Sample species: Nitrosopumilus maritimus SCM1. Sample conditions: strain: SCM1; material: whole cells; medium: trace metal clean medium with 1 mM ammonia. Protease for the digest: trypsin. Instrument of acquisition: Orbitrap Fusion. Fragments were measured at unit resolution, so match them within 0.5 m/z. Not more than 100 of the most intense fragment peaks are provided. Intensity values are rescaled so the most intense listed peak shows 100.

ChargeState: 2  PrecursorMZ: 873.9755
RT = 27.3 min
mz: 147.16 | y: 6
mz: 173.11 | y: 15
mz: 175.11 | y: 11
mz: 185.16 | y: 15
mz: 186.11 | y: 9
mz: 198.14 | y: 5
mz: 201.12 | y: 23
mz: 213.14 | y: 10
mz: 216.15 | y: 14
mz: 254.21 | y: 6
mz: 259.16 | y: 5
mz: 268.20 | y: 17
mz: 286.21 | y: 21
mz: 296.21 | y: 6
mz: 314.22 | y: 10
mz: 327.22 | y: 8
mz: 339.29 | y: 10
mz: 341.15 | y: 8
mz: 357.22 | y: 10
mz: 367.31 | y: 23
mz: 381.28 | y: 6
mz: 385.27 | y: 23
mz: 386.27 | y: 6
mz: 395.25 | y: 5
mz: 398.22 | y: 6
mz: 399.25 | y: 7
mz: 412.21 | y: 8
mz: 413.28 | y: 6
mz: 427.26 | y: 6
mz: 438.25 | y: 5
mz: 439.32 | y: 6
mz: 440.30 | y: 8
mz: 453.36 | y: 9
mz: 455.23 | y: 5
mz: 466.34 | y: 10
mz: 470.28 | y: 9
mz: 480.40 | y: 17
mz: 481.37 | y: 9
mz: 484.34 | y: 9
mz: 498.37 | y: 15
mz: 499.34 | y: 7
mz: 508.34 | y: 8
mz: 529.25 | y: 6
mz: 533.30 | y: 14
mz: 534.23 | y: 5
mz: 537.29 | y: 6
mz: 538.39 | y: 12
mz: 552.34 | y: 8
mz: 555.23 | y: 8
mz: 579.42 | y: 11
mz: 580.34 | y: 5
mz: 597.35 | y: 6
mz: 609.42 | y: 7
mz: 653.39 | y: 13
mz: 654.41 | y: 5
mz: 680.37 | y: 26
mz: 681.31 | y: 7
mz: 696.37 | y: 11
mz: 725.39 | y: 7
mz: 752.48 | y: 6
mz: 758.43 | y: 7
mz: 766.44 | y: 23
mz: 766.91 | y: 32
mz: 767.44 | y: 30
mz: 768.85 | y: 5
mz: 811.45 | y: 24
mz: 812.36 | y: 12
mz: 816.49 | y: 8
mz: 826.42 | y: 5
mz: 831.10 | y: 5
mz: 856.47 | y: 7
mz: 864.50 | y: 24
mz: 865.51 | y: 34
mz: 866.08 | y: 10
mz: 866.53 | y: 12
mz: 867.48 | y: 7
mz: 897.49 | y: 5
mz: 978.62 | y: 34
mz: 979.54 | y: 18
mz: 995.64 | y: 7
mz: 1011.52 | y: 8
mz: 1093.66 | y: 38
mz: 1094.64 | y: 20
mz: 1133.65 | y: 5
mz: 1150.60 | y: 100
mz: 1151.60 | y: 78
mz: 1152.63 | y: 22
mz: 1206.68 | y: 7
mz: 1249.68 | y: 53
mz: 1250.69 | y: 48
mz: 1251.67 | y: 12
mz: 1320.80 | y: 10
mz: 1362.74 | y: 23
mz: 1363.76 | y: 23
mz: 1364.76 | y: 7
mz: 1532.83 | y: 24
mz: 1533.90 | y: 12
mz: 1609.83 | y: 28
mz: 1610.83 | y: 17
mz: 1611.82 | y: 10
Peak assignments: {"175.11": "y1", "538.39": "y4", "609.42": "y5", "696.37": "y6", "767.44": "y7", "864.50": "y8", "978.62": "y9", "1093.66": "y10", "1150.60": "y11", "1249.68": "y12", "1362.74": "y13", "185.16": "b2", "286.21": "b3", "385.27": "b4", "498.37": "b5", "597.35": "b6", "654.41": "b7", "1133.65": "y11-NH3", "268.20": "b3-H2O", "367.31": "b4-H2O", "480.40": "b5-H2O", "579.42": "b6-H2O", "752.48": "b8-NH3", "357.22": "a4", "470.28": "a5", "386.27": "b4 13C", "499.34": "b5 13C", "580.34": "b6-H2O 13C", "979.54": "y9 13C", "1094.64": "y10 13C", "1151.60": "y11 13C", "1250.69": "y12 13C", "1363.76": "y13 13C"}
Matches:
#1 LATVLVGDNPASATYVR (99%)
Monoisotopic mass: 1745.9312 Da; Intensity explained: 51%; Source protein: Bifunctional protein FolD (folD, A9A4N5); Termini: one end was not made by the enzyme